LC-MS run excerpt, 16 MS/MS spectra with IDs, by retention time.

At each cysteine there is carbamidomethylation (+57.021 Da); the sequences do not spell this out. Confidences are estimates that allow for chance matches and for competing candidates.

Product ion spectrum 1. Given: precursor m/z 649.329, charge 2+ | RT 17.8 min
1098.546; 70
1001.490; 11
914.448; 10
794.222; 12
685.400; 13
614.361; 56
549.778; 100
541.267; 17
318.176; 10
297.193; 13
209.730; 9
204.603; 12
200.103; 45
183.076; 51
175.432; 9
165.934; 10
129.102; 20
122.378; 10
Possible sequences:
- AQPSDNAPAKGNK [90%]
Formula: C53H88N18O20; Monoisotopic mass: 1296.6422 Da; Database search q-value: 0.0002; From protein: Myc box-dependent-interacting protein 1 (BIN1, O00499); Residues the ladder does not order: A1-Q2, S4-N6, P8-K10, G11-K13
Peak identities:
y1-H2O	129.102
b2-NH3	183.076
b2	200.103
int PAK	297.193
y3	318.176
y11-NH3++	541.267
y11++	549.778
y6	614.361
y7	685.400
y10	1001.490
y11	1098.546

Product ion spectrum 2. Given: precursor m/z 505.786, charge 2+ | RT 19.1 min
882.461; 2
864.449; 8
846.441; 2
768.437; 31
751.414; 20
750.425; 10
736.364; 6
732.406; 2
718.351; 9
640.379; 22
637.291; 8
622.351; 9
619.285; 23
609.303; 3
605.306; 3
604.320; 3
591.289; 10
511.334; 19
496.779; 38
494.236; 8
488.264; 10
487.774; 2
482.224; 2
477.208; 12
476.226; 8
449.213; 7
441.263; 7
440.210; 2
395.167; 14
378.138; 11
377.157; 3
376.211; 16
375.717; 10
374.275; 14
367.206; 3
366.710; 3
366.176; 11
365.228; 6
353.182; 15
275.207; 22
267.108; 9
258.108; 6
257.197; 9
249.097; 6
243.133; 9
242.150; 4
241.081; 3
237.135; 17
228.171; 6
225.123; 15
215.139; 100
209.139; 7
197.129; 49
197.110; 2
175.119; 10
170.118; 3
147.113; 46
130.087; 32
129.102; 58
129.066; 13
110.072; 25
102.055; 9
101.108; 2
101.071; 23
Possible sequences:
- EIQEHVKK [99%]
Formula: C44H75N13O14; Monoisotopic mass: 1009.5556 Da; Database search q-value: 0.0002; From protein: Acyl-coenzyme A synthetase ACSM3, mitochondrial (ACSM3, Q53FZ2); Residues the ladder does not order: none
Peak identities:
immonium Q	101.071
immonium K	101.108
a1	102.055
immonium H	110.072
y1-H2O	129.102
y1-NH3	130.087
y1	147.113
int HV-CO	209.139
a2	215.139
b2-H2O	225.123
int VK	228.171
int HV	237.135
int IQ	242.150
b2	243.133
int EH-H2O	249.097
y2-H2O	257.197
int QE	258.108
int EH	267.108
y2	275.207
b3-H2O	353.182
int HVK	365.228
int EHV	366.176
y3	374.275
y6-H2O++	375.717
y6-NH3++	376.211
int QEH-H2O	377.157
int QEH	395.167
y7++	441.263
b4-H2O	482.224
int QEHV	494.236
precursor-H2O++	496.779
y4	511.334
b5-H2O	619.285
b5	637.291
y5	640.379
b6-H2O	718.351
b6	736.364
y6-H2O	750.425
y6-NH3	751.414
y6	768.437
b7-H2O	846.441
b7	864.449

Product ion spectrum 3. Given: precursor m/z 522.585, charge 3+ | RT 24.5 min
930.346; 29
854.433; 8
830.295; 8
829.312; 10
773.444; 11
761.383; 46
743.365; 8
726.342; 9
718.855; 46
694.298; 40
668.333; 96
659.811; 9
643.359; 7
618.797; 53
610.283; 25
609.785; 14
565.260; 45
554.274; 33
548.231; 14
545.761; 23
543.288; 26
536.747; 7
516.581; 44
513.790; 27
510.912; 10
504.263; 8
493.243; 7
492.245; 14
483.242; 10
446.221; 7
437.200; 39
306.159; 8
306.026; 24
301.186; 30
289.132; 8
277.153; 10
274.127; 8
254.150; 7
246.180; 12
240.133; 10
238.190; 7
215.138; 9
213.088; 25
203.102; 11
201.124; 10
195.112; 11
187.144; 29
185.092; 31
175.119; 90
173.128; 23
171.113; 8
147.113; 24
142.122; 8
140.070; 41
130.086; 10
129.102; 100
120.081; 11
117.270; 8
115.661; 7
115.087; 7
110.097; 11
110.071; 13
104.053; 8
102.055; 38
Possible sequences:
- ETVEREKEQMMR [99%]
Formula: C62H108N20O23S2; Monoisotopic mass: 1564.7338 Da; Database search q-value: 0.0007; From protein: Ezrin (EZR, P15311); Residues the ladder does not order: R5-K7
Peak identities:
a1	102.055
immonium M	104.053
int TV-CO	173.128
y1	175.119
int TV	201.124
a2	203.102
b2-H2O	213.088
y2-NH3	289.132
y2	306.159
y3	437.200
b8-H2O++	492.245
precursor-H2O+++	516.581
int EREK	543.288
y8-NH3++	545.761
y4-NH3	548.231
y8++	554.274
y4	565.260
y9-H2O++	609.785
y9-NH3++	610.283
y9++	618.797
y10-NH3++	659.811
y10++	668.333
y5	694.298
y11++	718.855
b6-H2O	726.342
b7-H2O	854.433

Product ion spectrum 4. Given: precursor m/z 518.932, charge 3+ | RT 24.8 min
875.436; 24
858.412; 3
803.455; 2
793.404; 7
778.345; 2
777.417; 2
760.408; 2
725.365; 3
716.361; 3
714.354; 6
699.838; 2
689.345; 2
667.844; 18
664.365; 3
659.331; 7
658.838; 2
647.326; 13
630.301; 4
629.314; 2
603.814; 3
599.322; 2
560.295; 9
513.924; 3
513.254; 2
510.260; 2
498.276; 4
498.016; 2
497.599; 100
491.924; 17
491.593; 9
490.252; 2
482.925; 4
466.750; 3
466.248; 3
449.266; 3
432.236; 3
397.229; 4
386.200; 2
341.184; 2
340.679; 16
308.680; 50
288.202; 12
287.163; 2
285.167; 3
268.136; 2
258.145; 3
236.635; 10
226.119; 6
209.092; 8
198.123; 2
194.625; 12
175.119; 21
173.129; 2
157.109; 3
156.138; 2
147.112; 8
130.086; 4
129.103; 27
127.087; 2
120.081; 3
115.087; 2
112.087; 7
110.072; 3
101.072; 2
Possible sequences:
- RQFQSLDTTM(ox)RR [99%]
Formula: C63H107N23O21S; Monoisotopic mass: 1553.7733 Da; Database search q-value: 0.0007; From protein: Formimidoyltransferase-cyclodeaminase (FTCD, O95954); Residues the ladder does not order: T8-R11
Peak identities:
immonium Q	101.072
immonium R-NH3	112.087
immonium F	120.081
y1-H2O	157.109
y1	175.119
b2	285.167
y5-CH4SO++	308.680
y5++	340.679
b3	432.236
precursor-CH4SO+++	497.599
precursor-NH3+++	513.254
b4	560.295
b5-H2O	629.314
b5-NH3	630.301
b5	647.326
y11-CH4SO++	667.844
y11++	699.838
b6	760.408
y6-NH3	778.345
b7-NH3	858.412
b7	875.436

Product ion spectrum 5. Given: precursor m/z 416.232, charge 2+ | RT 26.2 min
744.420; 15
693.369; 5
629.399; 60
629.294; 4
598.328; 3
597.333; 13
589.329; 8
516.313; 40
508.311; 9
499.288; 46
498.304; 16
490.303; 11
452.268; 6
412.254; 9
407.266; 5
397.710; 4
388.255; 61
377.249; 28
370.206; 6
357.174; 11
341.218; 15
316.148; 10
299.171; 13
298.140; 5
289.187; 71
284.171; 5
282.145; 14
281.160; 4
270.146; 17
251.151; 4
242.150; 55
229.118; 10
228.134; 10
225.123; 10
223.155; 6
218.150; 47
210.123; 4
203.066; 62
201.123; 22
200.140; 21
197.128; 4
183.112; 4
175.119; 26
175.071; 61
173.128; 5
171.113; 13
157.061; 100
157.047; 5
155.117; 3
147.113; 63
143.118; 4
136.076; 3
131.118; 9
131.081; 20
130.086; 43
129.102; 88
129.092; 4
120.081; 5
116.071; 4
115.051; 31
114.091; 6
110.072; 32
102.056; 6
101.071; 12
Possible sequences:
- SDLQVAAK [99%]
Formula: C35H62N10O13; Monoisotopic mass: 830.4498 Da; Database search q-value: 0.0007; From protein: Formimidoyltransferase-cyclodeaminase (FTCD, O95954); Residues the ladder does not order: none
Peak identities:
immonium Q	101.071
y1-H2O	129.102
y1-NH3	130.086
int VA-CO	143.118
y1	147.113
int VA	171.113
a2	175.071
y2-H2O	200.140
y2-NH3	201.123
b2	203.066
y2	218.150
int QV	228.134
int DL	229.118
int LQ	242.150
y3	289.187
b3-H2O	298.140
int QVA	299.171
b3	316.148
int LQV	341.218
int DLQ	357.174
int QVAA	370.206
y4	388.255
int LQVA	412.254
y5-NH3	499.288
y5	516.313
y6	629.399
y7	744.420

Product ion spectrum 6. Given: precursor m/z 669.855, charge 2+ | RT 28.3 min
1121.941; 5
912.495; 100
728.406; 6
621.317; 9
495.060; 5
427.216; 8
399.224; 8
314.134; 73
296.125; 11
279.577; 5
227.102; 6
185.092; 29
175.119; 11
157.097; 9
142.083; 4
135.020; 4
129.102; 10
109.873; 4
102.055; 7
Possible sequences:
- SPELPSPQAEKR [90%]
Formula: C57H95N17O20; Monoisotopic mass: 1337.6939 Da; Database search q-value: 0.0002; From protein: Mitochondrial disaggregase (CLPB, Q9H078); Residues the ladder does not order: S1-P2, P5-S6, P7-K11
Peak identities:
immonium E	102.055
a2	157.097
y1	175.119
b2	185.092
int PE	227.102
b3-H2O	296.125
b3	314.134
y7-H2O++	399.224
b4	427.216
y6	728.406
y8	912.495

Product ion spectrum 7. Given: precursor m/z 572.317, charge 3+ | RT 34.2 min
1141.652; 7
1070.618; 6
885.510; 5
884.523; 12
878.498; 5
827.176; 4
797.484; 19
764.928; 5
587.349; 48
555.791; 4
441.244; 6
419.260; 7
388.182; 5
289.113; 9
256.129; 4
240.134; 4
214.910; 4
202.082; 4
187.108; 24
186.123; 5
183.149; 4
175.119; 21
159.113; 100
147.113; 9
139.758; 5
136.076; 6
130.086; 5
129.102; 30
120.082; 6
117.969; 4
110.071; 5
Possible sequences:
- SVSSNVASVSPIPAGSKK [90%]
Formula: C73H127N21O26; Monoisotopic mass: 1713.9261 Da; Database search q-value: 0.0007; From protein: Cytoplasmic dynein 1 light intermediate chain 1 (DYNC1LI1, Q9Y6G9); Residues the ladder does not order: S1-V2, S3-V6, S8-V9, P11-I12, P13-A14, G15-K17
Peak identities:
y1-H2O	129.102
y1-NH3	130.086
y1	147.113
a2	159.113
b2	187.108
int SN	202.082
b3-H2O	256.129
int SSN	289.113
int VSSN	388.182
y4	419.260
int PAGSK	441.244
y6	587.349
y16++	764.928
y8	797.484
y9	884.523
y11	1070.618
y12	1141.652

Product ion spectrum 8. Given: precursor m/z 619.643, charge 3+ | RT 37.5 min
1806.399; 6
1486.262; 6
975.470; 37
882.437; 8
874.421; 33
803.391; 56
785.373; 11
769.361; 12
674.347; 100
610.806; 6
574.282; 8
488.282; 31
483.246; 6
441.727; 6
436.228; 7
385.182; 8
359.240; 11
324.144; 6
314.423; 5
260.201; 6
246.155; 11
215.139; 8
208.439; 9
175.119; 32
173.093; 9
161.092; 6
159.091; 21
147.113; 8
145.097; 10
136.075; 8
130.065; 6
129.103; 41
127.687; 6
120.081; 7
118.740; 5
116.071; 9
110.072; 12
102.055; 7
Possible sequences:
- STKHWELTAEGEEIAR [99%]
Formula: C80H125N23O28; Monoisotopic mass: 1855.9064 Da; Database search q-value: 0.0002; From protein: Phenylalanine--tRNA ligase alpha subunit (FARSA, Q9Y285); Residues the ladder does not order: S1-E6, G11-E12
Peak identities:
immonium E	102.055
immonium H	110.072
int TA-CO	145.097
immonium W	159.091
a2	161.092
int TA	173.093
y1	175.119
int LT	215.139
y2	246.155
int HW	324.144
y3	359.240
b6++	385.182
b4-H2O	436.228
b7++	441.727
b8-H2O++	483.246
y4	488.282
y6	674.347
b6	769.361
y7-H2O	785.373
y7	803.391
y8	874.421
b7	882.437
y9	975.470

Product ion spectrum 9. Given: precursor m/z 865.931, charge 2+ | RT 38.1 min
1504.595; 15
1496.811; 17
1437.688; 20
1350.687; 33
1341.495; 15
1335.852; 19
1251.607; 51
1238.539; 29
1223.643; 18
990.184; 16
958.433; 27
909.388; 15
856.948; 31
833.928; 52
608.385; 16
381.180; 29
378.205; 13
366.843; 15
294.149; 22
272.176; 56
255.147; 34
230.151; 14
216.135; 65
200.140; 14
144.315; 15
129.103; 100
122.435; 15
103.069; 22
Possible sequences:
- WLDSDARNPPVVSKM(ox) [90%]
Formula: C75H119N21O24S; Monoisotopic mass: 1729.8458 Da; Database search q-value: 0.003; From protein: Bifunctional epoxide hydrolase 2 (EPHX2, P34913); Residues the ladder does not order: W1-N8, P9-V11, K14-M15
Peak identities:
y2-CH4SO	230.151
a2	272.176
y2	294.149
y7-H2O++	378.205
y3	381.180
precursor-CH4SO++	833.928
b8	958.433
b11	1251.607
b12	1350.687
b13	1437.688

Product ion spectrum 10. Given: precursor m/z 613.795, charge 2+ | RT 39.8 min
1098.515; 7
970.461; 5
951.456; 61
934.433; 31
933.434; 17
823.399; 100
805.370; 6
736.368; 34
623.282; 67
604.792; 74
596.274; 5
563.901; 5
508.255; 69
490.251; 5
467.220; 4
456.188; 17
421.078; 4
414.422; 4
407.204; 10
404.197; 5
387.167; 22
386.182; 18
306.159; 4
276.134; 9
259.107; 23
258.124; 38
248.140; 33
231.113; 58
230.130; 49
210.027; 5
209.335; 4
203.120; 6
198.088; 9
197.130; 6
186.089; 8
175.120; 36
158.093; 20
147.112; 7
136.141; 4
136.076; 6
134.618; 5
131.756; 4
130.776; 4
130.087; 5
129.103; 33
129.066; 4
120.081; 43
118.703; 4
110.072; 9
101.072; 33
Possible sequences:
- QFQSLDTTMR [99%]
Formula: C51H83N15O18S; Monoisotopic mass: 1225.5761 Da; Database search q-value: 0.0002; From protein: Formimidoyltransferase-cyclodeaminase (FTCD, O95954); Residues the ladder does not order: none
Peak identities:
a1	101.072
immonium F	120.081
y1-NH3	158.093
y1	175.120
a2	248.140
b2-H2O	258.124
b2-NH3	259.107
b2	276.134
y2	306.159
b3-H2O	386.182
b3-NH3	387.167
b3	404.197
y3	407.204
y4	508.255
precursor-H2O++	604.792
y5	623.282
y6	736.368
y7	823.399
y8-NH3	934.433
y8	951.456
y9	1098.515

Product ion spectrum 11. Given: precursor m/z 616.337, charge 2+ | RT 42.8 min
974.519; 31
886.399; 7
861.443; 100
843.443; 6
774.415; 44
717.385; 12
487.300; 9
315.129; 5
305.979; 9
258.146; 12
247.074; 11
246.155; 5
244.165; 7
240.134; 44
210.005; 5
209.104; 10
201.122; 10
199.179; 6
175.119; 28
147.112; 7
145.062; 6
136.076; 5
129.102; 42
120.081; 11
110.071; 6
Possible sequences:
- GSILSGTELQAR [99%]
Formula: C51H90N16O19; Monoisotopic mass: 1230.6568 Da; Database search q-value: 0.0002; From protein: Dimethylaniline monooxygenase [N-oxide-forming] 4 (FMO4, P31512); Residues the ladder does not order: G1-S2, T7-E8, L9-Q10
Peak identities:
b2	145.062
y1	175.119
int SI	201.122
b3-H2O	240.134
y2	246.155
b3	258.146
y4	487.300
y6	717.385
y7	774.415
y8-H2O	843.443
y8	861.443
y9	974.519

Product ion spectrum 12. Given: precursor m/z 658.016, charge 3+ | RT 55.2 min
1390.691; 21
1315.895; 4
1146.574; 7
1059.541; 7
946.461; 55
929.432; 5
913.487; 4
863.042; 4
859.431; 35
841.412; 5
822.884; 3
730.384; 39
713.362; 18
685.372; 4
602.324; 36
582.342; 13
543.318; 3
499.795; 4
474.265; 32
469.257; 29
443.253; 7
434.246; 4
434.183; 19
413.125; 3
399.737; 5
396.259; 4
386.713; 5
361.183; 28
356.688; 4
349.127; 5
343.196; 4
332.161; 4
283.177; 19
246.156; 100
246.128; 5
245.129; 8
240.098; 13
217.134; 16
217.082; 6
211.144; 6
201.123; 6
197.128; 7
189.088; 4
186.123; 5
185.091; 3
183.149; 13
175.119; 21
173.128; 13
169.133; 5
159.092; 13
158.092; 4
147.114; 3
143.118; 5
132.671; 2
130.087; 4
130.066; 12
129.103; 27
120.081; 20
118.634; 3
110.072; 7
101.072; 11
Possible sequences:
- LPGKWPFSLSEQQLDAR [99%]
Formula: C90H138N24O26; Monoisotopic mass: 1971.0214 Da; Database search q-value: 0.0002; From protein: Sorting nexin-27 (SNX27, Q96L92); Residues the ladder does not order: L1-P2, G3-K4, P6-F7
Peak identities:
immonium Q	101.072
immonium F	120.081
y1-NH3	158.092
immonium W	159.092
int SL-CO	173.128
y1	175.119
a2	183.149
int GK	186.123
int SE-CO	189.088
int SL	201.123
b2	211.144
int SE	217.082
int PF-CO	217.134
int PF	245.129
y2	246.156
int PGK	283.177
int PFS	332.161
y6-H2O++	356.688
y3	361.183
b4	396.259
int PGKW	469.257
y4	474.265
b5	582.342
y5	602.324
y6-NH3	713.362
y6	730.384
y7-H2O	841.412
y7	859.431
b8	913.487
y8-NH3	929.432
y8	946.461
y9	1059.541
y10	1146.574
y12	1390.691

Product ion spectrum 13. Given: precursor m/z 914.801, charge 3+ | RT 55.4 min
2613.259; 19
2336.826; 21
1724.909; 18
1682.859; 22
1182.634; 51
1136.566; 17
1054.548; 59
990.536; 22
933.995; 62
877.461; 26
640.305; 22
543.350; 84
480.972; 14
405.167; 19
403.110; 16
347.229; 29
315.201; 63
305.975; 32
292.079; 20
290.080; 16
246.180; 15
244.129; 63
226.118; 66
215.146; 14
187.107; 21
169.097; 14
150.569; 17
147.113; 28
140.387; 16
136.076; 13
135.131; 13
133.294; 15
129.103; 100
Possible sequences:
- VSGVECMIIANDATVKGGAYYPVTVK [90%]
Formula: C121H196N30O38S2; Monoisotopic mass: 2741.3768 Da; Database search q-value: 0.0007; From protein: Methylcrotonoyl-CoA carboxylase beta chain, mitochondrial (MCCC2, Q9HCC0); Residues the ladder does not order: V1-S2, V4-M7, N11-V15, G17-Y21, P22-V23
Peak identities:
y1-H2O	129.103
immonium Y	136.076
y1	147.113
b2-H2O	169.097
b2	187.107
b3-H2O	226.118
b3	244.129
y2	246.180
int EC	290.080
int CM	292.079
y3	347.229
y5	543.350
y17++	877.461
y18++	933.995
y19++	990.536
y10	1054.548
y11	1182.634
y16	1682.859

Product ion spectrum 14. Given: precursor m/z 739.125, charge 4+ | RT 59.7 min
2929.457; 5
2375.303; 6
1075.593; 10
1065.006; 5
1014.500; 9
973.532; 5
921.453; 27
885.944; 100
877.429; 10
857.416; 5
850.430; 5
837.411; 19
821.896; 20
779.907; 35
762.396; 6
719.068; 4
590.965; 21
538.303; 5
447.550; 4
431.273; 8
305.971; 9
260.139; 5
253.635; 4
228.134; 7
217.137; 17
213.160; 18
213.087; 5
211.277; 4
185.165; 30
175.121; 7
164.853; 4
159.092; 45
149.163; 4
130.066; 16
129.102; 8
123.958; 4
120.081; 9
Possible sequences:
- LVEGLQGQTWAPDWVEELREADRQK [90%]
Formula: C130H201N37O42; Monoisotopic mass: 2952.4730 Da; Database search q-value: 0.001; From protein: 2-hydroxyacyl-CoA lyase 2 (ILVBL, A1L0T0); Residues the ladder does not order: L1-V2, E3-T9, W10-A11, W14-D22, R23-K25
Peak identities:
y1-H2O	129.102
immonium W	159.092
a2	185.165
int PD	213.087
b2	213.160
y3	431.273
y14+++	590.965
y12++	779.907
y13++	837.411
y14-NH3++	877.429
y14++	885.944
y16++	1014.500

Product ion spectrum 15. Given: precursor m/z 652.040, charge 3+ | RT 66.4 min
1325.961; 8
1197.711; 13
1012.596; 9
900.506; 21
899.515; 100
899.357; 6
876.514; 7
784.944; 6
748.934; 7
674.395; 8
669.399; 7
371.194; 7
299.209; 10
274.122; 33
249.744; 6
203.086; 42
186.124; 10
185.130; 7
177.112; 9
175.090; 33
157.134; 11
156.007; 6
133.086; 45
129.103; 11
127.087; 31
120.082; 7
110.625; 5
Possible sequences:
- AMAIADALGKIPQTVLWR [90%]
Formula: C89H148N24O23S; Monoisotopic mass: 1953.0870 Da; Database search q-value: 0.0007; Residues the ladder does not order: A1-M2, I4-A5, D6-L8, G9-K10, P12-Q13, T14-R18
Peak identities:
int AI-CO	157.134
a2	175.090
int AI	185.130
int GK	186.124
b2	203.086
b3	274.122
int LGK	299.209
int AIAD	371.194
y5	674.395
y13++	748.934
y16++	876.514
y7	899.515
y8	1012.596
y10	1197.711

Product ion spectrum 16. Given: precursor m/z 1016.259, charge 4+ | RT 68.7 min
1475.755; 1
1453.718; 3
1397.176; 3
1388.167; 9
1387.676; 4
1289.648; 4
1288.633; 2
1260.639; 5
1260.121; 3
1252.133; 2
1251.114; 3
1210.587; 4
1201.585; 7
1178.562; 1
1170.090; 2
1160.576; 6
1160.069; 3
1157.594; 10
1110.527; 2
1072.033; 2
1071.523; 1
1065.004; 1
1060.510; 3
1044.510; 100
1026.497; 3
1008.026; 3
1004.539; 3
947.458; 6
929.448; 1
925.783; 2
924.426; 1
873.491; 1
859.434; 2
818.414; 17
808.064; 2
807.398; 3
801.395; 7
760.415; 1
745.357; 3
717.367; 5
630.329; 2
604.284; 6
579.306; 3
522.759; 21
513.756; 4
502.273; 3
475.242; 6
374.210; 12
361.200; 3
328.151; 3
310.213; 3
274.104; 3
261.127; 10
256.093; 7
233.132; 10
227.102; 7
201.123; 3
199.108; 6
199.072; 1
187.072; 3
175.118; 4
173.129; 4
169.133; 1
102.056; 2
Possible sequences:
- M(ox)LLQQDLSSYKFPHLQNCVTVGESLLPETLENWR [99%]
Formula: C180H281N47O56S2; Monoisotopic mass: 4061.0027 Da; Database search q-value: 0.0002; From protein: Acyl-coenzyme A synthetase ACSM2A, mitochondrial (ACSM2A, Q08AH3); Residues the ladder does not order: M1-L2, L7-C18, E23-L25
Peak identities:
immonium E	102.056
int LS-CO	173.129
y1	175.118
int GE	187.072
int PE-CO	199.108
int LS	201.123
int PE	227.102
a2	233.132
int GES-H2O	256.093
b2	261.127
int GES	274.104
b3-CH4SO	310.213
int PET	328.151
y2	361.200
b3	374.210
y3	475.242
b4	502.273
y8-H2O++	513.756
y8++	522.759
y9++	579.306
y4	604.284
b5	630.329
y5	717.367
b6	745.357
y6-NH3	801.395
b20+++	807.398
y6	818.414
b22+++	859.434
y7-H2O	929.448
y7	947.458
y8-H2O	1026.497
y8	1044.510
b18++	1110.527
y9	1157.594
b19++	1160.069
b19++ isotope	1160.576
b20-H2O++	1201.585
b20++	1210.587
b21-H2O++	1251.114
b21++	1260.121
b22++	1288.633
b24-H2O++	1387.676
b24-NH3++	1388.167
b12-NH3	1453.718

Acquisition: The sample was obtained from Homo sapiens. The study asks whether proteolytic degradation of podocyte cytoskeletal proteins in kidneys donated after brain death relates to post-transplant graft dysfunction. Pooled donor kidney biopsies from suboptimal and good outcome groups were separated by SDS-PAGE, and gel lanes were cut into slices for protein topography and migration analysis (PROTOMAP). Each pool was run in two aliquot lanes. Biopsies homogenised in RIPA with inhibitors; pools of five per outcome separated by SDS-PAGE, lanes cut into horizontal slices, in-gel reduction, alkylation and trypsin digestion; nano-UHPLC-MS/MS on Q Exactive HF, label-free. Recorded for this sample: run type: fraction series; material: kidney cortex biopsy, pooled; fraction: gel slice 12. Peptides were generated by digestion with trypsin. MS/MS acquired on Q Exactive HF.